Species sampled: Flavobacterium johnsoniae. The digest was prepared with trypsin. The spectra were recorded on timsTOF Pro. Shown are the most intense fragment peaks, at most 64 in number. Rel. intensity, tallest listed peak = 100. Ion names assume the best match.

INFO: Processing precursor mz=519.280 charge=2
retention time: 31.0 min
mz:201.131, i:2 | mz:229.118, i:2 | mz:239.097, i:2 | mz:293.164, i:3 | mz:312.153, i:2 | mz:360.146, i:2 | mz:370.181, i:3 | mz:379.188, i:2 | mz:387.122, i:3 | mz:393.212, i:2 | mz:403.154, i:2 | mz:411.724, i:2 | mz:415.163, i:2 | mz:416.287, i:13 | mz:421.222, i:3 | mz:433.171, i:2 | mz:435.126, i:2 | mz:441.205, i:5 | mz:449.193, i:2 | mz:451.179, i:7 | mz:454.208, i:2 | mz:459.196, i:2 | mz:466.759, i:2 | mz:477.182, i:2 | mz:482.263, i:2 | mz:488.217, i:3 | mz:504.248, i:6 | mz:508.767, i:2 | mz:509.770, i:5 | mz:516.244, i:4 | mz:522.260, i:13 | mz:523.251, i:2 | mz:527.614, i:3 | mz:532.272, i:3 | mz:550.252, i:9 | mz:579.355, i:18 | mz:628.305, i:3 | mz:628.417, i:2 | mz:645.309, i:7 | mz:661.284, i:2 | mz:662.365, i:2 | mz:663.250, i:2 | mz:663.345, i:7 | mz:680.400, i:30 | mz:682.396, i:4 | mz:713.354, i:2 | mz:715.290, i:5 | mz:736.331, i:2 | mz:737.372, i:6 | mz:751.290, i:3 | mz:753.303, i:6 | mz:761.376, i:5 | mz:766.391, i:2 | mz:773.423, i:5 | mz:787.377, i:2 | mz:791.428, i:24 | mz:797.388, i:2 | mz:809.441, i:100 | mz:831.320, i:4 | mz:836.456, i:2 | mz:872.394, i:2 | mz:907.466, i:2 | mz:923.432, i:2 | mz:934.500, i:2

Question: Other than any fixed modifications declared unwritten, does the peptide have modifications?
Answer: No modification to report.

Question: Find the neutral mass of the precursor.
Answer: 1036.545 Da, from (m/z − 1.00728) × 2.

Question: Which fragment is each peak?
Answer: 229.118 b2, 416.287 y4, 441.205 b4-H2O, 579.355 y5, 661.284 b6-H2O, 680.400 y6, 791.428 y7-H2O, 809.441 y7

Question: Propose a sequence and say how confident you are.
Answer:
  DIETYGVIK (highly likely, 95%)

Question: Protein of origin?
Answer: DNA helicase RecQ (SAMN05444388_103268, A0A1M5KZ55), residues 487 to 495; the same sequence is also encoded elsewhere (other genes: 1).

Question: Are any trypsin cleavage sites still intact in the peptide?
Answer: Missed sites: 0.